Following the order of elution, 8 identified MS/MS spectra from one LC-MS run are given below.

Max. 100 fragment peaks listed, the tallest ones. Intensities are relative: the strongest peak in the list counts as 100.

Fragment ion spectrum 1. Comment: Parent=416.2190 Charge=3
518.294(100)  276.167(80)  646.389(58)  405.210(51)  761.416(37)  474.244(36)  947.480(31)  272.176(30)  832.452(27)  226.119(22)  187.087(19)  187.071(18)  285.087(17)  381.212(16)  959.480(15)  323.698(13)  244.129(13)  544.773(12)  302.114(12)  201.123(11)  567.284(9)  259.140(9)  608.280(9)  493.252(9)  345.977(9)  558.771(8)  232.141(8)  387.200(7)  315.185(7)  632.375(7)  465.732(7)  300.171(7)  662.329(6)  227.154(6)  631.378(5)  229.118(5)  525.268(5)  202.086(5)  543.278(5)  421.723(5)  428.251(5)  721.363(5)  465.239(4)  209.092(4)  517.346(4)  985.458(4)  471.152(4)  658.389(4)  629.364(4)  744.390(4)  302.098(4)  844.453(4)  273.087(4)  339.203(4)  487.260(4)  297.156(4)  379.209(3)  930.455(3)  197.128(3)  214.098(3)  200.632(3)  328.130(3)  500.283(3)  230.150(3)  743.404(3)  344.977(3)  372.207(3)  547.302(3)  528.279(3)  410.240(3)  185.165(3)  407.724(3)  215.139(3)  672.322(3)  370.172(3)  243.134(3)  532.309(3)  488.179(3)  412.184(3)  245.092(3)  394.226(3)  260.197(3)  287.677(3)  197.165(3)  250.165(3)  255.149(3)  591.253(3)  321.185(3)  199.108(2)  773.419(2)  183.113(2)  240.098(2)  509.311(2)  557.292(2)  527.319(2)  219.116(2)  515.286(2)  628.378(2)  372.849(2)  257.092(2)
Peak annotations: 276.167: y2; 405.210: y3; 518.294: y4; 646.389: y5; 323.698: y5++; 761.416: y6; 381.212: y6++; 832.452: y7; 947.480: y8; 474.244: y8++; 567.284: y9++; 300.171: b2; 421.723: b7++; 259.140: y2-NH3; 500.283: y4-H2O; 628.378: y5-H2O; 629.364: y5-NH3; 315.185: y5-NH3++; 743.404: y6-H2O; 744.390: y6-NH3; 372.207: y6-H2O++; 407.724: y7-H2O++; 930.455: y8-NH3; 465.239: y8-H2O++; 465.732: y8-NH3++; 558.771: y9-NH3++; 272.176: a2; 387.200: a3; 187.071: internal DA; 215.139: internal LE-CO; 243.134: internal LE; 244.129: internal DK; 302.098: internal DAD; 302.114: internal WD; 488.179: internal WDAD
Assignment: LWDADKLETR
Conf.: confident, 99%
Source protein: Aspartyl/glutamyl-tRNA(Asn/Gln) amidotransferase subunit B (gatB, Q8KAE8) | Residues: 248-257 | Protein's organism: Chlorobaculum tepidum | Measured neutral mass: 1245.635 Da | Order taken from the database: T9-R10
Another precursor seems to contribute: TKTPVLDNFGR, charge 3, m/z 416.56; its peaks: 230.150: b2; 232.141: y2; 379.209: y3; 428.251: b4; 493.252: y4; 527.319: b5; 608.280: y5; 721.363: y6

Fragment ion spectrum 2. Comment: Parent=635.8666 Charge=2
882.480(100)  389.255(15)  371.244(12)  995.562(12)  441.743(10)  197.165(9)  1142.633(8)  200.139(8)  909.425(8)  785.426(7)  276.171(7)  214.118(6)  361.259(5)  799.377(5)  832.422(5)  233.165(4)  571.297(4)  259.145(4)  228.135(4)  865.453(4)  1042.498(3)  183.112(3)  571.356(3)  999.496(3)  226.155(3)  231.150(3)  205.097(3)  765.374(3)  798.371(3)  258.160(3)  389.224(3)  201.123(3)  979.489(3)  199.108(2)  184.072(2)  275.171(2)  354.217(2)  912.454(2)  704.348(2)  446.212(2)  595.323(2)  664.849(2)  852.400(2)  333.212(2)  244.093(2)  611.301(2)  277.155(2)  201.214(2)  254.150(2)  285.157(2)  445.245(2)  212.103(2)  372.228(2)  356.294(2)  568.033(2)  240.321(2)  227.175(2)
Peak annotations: 371.244: y3; 785.426: y8; 882.480: y9; 441.743: y9++; 995.562: y10; 1142.633: y11; 276.171: b2; 389.255: b3; 354.217: y3-NH3; 865.453: y9-NH3; 258.160: b2-H2O; 259.145: b2-NH3; 372.228: b3-NH3; 361.259: a3; 212.103: internal PGG; 214.118: internal VN
Assignment: KFIPGGVNSPVR
Conf.: probable, 90%
Source protein: Glutamate-1-semialdehyde 2,1-aminomutase (hemL, Q8KAQ7) | Residues: 16-27 | Protein's organism: Chlorobaculum tepidum | Measured neutral mass: 1269.719 Da | Order taken from the database: G5-S9, P10-R12

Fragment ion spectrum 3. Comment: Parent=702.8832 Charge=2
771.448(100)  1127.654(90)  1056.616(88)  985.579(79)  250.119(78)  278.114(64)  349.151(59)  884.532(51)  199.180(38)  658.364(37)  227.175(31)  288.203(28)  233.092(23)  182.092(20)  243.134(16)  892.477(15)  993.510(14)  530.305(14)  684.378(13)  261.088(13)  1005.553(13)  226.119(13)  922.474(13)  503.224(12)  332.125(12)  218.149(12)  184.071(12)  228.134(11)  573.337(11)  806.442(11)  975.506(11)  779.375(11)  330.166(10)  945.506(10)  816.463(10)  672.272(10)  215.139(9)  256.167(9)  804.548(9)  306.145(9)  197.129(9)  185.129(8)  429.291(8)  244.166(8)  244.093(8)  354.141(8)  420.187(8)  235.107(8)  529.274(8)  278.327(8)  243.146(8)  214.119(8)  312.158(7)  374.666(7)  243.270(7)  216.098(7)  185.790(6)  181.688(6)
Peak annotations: 288.203: y2; 530.305: y4; 658.364: y5; 771.448: y6; 884.532: y7; 985.579: y8; 1056.616: y9; 1127.654: y10; 278.114: b2; 349.151: b3; 420.187: b4; 261.088: b2-NH3; 332.125: b3-NH3; 503.224: b5-H2O; 250.119: a2; 197.129: internal TI-H2O; 199.180: internal II-CO; 215.139: internal TI; 227.175: internal II; 228.134: internal NL; 235.107: internal YA; 306.145: internal YAA
Assignment: NYAATIIQQNLR
Conf.: confident, 99%
Source protein: Peptide ABC transporter, periplasmic peptide-binding protein, putative (CT1420, Q8KCJ8) | Residues: 431-442 | Protein's organism: Chlorobaculum tepidum | Measured neutral mass: 1403.752 Da | Order taken from the database: N1-Y2, Q9-N10, L11-R12

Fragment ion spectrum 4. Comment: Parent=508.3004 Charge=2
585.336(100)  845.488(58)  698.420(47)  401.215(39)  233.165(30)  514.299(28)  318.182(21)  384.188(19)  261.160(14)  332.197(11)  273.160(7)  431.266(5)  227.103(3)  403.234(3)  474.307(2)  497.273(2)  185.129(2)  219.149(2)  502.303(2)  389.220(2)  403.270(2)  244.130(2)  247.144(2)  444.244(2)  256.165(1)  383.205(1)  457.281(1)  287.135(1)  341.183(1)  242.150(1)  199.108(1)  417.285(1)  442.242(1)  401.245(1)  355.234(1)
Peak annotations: 401.215: y3; 514.299: y4; 585.336: y5; 698.420: y6; 845.488: y7; 318.182: b3; 431.266: b4; 502.303: b5; 287.135: y2-NH3; 383.205: y3-H2O; 384.188: y3-NH3; 497.273: y4-NH3; 403.270: a4; 474.307: a5; 185.129: internal LA; 199.108: internal PE-CO; 219.149: internal VF-CO; 227.103: internal PE; 233.165: internal FL-CO; 247.144: internal VF; 261.160: internal FL; 332.197: internal FLA
Assignment: AVFLAIPER
Conf.: confident, 99%
Source protein: Small ribosomal subunit protein uS4 (rpsD, P59129) | Residues: 177-185 | Protein's organism: Chlorobaculum tepidum | Measured neutral mass: 1014.586 Da | Order taken from the database: A1-V2, P7-R9

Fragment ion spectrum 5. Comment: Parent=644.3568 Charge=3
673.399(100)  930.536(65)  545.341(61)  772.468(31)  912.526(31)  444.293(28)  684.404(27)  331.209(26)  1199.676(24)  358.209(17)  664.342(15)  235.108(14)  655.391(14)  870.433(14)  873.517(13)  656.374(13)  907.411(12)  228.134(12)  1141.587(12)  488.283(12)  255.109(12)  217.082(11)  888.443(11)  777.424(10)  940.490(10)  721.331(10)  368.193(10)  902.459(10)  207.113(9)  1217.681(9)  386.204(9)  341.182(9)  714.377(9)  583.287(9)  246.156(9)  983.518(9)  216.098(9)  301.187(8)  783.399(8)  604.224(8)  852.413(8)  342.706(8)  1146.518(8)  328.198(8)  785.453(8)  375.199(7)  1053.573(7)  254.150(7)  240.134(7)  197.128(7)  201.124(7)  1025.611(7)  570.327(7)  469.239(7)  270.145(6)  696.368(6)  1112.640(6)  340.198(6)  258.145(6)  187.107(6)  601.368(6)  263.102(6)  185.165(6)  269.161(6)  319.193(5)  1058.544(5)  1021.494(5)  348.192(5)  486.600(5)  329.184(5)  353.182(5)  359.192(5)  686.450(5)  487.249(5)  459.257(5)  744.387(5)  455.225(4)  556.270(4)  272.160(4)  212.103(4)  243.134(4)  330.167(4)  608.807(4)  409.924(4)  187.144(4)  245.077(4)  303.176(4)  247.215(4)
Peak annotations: 331.209: y3; 444.293: y4; 545.341: y5; 673.399: y6; 772.468: y7; 873.517: y8; 930.536: y9; 1217.681: y12; 216.098: b3; 386.204: b5; 487.249: b6; 714.377: b9; 888.443: b11; 1058.544: b13; 655.391: y6-H2O; 656.374: y6-NH3; 328.198: y6-H2O++; 912.526: y9-H2O; 1025.611: y10-H2O; 1112.640: y11-H2O; 1199.676: y12-H2O; 255.109: b4-H2O; 368.193: b5-H2O; 469.239: b6-H2O; 583.287: b8-H2O; 696.368: b9-H2O; 783.399: b10-H2O; 870.433: b11-H2O; 983.518: b12-H2O; 1141.587: b14-H2O; 358.209: a5; 459.257: a6; 201.124: internal IS; 228.134: internal VQ; 240.134: internal SGL-H2O; 254.150: internal GLT-H2O; 258.145: internal SGL; 272.160: internal GLT; 329.184: internal TVQ; 359.192: internal SGLT
Assignment: AGSGLTGGISSLGTVQTLGVR
Conf.: confident, 99%
Source protein: Protein-export membrane protein SecG (CT0737, Q8KEF2) | Residues: 28-48 | Protein's organism: Chlorobaculum tepidum | Measured neutral mass: 1930.049 Da | Order taken from the database: A1-S3, G4-L5, G7-I9, G19-R21

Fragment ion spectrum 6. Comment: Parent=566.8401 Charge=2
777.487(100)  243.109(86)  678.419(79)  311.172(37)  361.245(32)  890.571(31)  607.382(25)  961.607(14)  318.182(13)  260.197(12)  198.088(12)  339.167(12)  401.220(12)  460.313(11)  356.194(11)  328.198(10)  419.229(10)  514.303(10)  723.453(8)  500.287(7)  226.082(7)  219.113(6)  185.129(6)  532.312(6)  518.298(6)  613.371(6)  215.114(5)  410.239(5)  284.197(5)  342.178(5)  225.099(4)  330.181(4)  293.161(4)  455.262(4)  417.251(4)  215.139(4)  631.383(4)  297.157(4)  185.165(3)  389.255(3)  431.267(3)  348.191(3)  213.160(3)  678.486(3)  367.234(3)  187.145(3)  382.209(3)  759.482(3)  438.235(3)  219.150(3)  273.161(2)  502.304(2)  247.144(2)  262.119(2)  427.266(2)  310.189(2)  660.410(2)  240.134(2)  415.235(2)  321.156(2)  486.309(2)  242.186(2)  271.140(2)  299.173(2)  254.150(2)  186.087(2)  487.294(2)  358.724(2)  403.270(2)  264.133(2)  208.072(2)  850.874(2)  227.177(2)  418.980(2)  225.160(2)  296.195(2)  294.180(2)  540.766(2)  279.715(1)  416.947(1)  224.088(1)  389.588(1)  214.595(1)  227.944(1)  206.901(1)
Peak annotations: 260.197: y2; 361.245: y3; 460.313: y4; 607.382: y5; 678.419: y6; 777.487: y7; 890.571: y8; 961.607: y9; 243.109: b3; 356.194: b4; 455.262: b5; 242.186: y2-H2O; 660.410: y6-H2O; 759.482: y7-H2O; 225.099: b3-H2O; 226.082: b3-NH3; 339.167: b4-NH3; 438.235: b5-NH3; 215.114: a3; 328.198: a4; 427.266: a5; 185.129: internal AL; 185.165: internal LV-CO; 186.087: internal NA; 187.145: internal TL-CO; 213.160: internal LV; 215.139: internal TL; 219.113: internal AF; 219.150: internal FV-CO; 247.144: internal FV; 284.197: internal ALV; 299.173: internal NAL; 318.182: internal VAF; 330.181: internal FVT-H2O; 348.191: internal FVT; 417.251: internal VAFV; 419.229: internal AFVT; 431.267: internal LVAF
Assignment: GNALVAFVTLK
Conf.: confident, 99%
Source protein: Acetyl-coenzyme A synthetase (acsA, Q8KBY0) | Residues: 568-578 | Protein's organism: Chlorobaculum tepidum | Measured neutral mass: 1131.666 Da | Order taken from the database: G1-N2, L10-K11

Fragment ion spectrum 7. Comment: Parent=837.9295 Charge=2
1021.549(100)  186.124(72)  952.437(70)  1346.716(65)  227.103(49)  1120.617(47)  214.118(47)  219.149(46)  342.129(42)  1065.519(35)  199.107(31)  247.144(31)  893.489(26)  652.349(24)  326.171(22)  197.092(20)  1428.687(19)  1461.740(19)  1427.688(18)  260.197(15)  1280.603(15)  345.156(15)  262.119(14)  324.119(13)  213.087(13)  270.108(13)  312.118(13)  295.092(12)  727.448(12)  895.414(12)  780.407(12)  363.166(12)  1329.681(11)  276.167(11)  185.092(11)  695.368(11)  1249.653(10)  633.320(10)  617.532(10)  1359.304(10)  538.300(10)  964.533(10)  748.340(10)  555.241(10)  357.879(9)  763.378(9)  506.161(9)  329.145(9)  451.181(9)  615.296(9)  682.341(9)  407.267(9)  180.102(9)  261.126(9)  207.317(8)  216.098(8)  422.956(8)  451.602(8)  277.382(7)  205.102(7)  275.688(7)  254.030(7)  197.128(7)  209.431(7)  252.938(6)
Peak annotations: 260.197: y2; 407.267: y3; 538.300: y4; 652.349: y5; 780.407: y6; 893.489: y7; 964.533: y8; 1021.549: y9; 1120.617: y10; 1249.653: y11; 1346.716: y12; 1461.740: y13; 214.118: b2; 329.145: b3; 555.241: b5; 763.378: y6-NH3; 1329.681: y12-NH3; 197.092: b2-NH3; 312.118: b3-NH3; 186.124: a2; 185.092: internal DP-CO; 199.107: internal PE-CO; 213.087: internal DP; 227.103: internal PE; 324.119: internal DPE-H2O; 326.171: internal PEV; 342.129: internal DPE
Assignment: NVDPEVGALQNMFLK
Conf.: confident, 99%
Source protein: Glutamyl-tRNA reductase (hemA, Q93ST4) | Residues: 285-299 | Protein's organism: Chlorobaculum tepidum | Measured neutral mass: 1673.844 Da | Order taken from the database: N1-V2, L14-K15
Another precursor seems to contribute: FVFNTLGFDEVETR, charge 2, m/z 837.41; its peaks: 247.144: b2; 276.167: y2; 633.320: y5; 895.414: y7; 952.437: y8; 1065.519: y9; 1280.603: y11; 1427.688: y12

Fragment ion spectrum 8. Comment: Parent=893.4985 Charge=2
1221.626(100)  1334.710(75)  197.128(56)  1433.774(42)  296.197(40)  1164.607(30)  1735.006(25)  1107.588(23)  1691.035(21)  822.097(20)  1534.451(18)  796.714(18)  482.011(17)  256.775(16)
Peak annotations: 1107.588: y9; 1164.607: y10; 1221.626: y11; 1334.710: y12; 1433.774: y13; 197.128: internal VP; 296.197: internal VPV
Assignment: GVPVVLGGPYVSIFPER
Conf.: probable, 90%
Source protein: Bche/P-methylase family protein (CT1502, Q8KCC1) | Residues: 72-88 | Protein's organism: Chlorobaculum tepidum | Measured neutral mass: 1784.982 Da | Order taken from the database: G1-V4, P9-R17

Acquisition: Species sampled: Chlorobaculum tepidum TLS. The sample: material: extracellular sulfur globules; time: 40 hours post incubation. Proteins were cut into peptides with trypsin. Precursors were fragmented using HCD.